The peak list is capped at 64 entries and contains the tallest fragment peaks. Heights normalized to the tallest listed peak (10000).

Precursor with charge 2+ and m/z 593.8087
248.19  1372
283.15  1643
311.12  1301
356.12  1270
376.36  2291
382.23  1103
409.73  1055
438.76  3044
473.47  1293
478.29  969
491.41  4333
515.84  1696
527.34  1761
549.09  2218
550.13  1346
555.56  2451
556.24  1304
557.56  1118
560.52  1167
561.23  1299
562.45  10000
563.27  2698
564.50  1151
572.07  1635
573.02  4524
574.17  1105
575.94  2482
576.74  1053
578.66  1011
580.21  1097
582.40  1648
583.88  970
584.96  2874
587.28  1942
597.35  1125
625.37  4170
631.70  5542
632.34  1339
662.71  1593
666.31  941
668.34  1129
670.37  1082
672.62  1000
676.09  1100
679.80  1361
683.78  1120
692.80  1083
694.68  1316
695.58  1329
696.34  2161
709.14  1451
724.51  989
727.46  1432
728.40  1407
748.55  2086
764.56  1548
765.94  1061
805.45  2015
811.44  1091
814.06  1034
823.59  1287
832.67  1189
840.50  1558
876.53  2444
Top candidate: YFAGWADK(+229.16) [secure, 99%]
Modified residues: a TMT 6/10/11-plex tag on K8
Error: +0.6 ppm
Intensity explained: 37%
Precursor neutral mass: 1185.603 Da
Ions assigned: 376.36 y1, 491.41 y2, 562.45 y3, 748.55 y4, 805.45 y5, 876.53 y6, 438.76 y6++, 311.12 b2, 382.23 b3, 625.37 b5, 696.34 b6, 811.44 b7, 283.15 a2, 584.96 p-H2O++, 563.27 y3 iso1

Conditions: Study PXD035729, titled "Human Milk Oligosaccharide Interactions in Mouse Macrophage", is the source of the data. Sample organism: Mus musculus. Experimental condition: strain: RAW 264.7; material: macrophage cells; extract: streptavidin enrichment of probe-crosslinked proteins. Protein cleavage by trypsin. Ion dissociation was performed by CID. Fragment masses are of low resolution, good to about 0.5 m/z.